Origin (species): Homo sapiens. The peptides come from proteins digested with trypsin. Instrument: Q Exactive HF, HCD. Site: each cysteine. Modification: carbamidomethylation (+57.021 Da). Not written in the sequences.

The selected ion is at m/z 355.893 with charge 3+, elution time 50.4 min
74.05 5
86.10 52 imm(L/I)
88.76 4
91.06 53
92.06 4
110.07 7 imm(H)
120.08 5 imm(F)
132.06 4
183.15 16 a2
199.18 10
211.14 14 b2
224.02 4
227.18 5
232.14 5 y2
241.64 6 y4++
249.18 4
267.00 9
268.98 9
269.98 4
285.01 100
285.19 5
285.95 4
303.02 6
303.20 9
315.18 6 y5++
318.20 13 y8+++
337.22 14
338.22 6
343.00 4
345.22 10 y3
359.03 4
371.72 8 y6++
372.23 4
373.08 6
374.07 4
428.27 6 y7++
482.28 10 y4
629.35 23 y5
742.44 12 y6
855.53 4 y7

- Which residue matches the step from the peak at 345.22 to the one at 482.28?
  The peaks are 137.06 apart, matching histidine (H) with residue mass 137.06.

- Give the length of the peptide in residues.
  9 residues.

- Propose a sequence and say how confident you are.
  LPLIFHLGR (very high, 99%)